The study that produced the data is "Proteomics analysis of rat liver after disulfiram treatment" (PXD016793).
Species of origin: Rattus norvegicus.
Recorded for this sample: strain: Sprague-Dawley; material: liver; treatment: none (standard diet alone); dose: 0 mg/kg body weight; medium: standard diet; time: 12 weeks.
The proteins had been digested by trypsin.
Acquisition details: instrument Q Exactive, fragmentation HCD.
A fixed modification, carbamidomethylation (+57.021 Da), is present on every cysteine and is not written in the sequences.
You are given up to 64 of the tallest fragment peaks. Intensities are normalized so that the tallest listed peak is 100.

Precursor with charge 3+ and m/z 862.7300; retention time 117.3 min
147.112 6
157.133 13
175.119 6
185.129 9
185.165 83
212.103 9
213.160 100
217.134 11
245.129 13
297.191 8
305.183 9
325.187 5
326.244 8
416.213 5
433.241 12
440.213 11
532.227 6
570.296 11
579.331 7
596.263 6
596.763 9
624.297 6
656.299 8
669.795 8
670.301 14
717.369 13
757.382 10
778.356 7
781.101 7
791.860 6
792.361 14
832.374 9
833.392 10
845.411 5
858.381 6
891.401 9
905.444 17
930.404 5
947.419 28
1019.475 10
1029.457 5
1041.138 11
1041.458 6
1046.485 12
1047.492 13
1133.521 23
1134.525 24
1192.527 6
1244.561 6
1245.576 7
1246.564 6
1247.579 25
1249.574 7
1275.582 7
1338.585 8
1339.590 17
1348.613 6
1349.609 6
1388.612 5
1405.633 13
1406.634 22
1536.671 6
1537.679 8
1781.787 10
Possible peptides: {"ALENDADCSHLLPMNPNDGSLFR": "good, 90%"}
PTMs: only the fixed ones; Formula: C108H168N32O38S2; Monoisotopic mass: 2585.1639 Da; Intensity explained: 25%; Bond coverage: 6 of 22; Protein match: Plastin 1 (Pls1, A0A0G2QC04); Residues: 135-157; Protein's organism: Rattus norvegicus
Ion assignments:
147.112 6 unknown
157.133 13 a2
175.119 6 y1
185.129 9 b2
185.165 83 unknown
212.103 9 unknown
213.160 100 unknown
217.134 11 unknown
245.129 13 unknown
297.191 8 unknown
305.183 9 unknown
325.187 5 unknown
326.244 8 unknown
416.213 5 unknown
433.241 12 unknown
440.213 11 unknown
532.227 6 unknown
570.296 11 unknown
579.331 7 y5
596.263 6 b6-H2O
596.763 9 unknown
624.297 6 y11++
656.299 8 unknown
669.795 8 unknown
670.301 14 b12++
717.369 13 unknown
757.382 10 unknown
778.356 7 unknown
781.101 7 unknown
791.860 6 unknown
792.361 14 unknown
832.374 9 b15-H2O++
833.392 10 unknown
845.411 5 unknown
858.381 6 unknown
891.401 9 unknown
905.444 17 y8
930.404 5 unknown
947.419 28 unknown
1019.475 10 y9
1029.457 5 unknown
1041.138 11 unknown
1041.458 6 unknown
1046.485 12 unknown
1047.492 13 unknown
1133.521 23 y10-NH3
1134.525 24 y10-NH3 13C
1192.527 6 y21-H2O++
1244.561 6 unknown
1245.576 7 unknown
1246.564 6 unknown
1247.579 25 y11
1249.574 7 y22-NH3++
1275.582 7 unknown
1338.585 8 unknown
1339.590 17 b12
1348.613 6 unknown
1349.609 6 unknown
1388.612 5 unknown
1405.633 13 unknown
1406.634 22 unknown
1536.671 6 unknown
1537.679 8 unknown
1781.787 10 unknown
Likely interfering peptide: LVLPGGIDTHTHM[Oxidation]QFPFMGSQSVDDFHQGTK (4+), giving 147.112 = y1, 213.160 = b2, 305.183 = y3, 326.244 = b3, 433.241 = y4, 570.296 = y5, 717.369 = y6, 947.419 = y8, 1046.485 = y9, 1348.613 = y12, 1405.633 = y13, 1536.671 = y14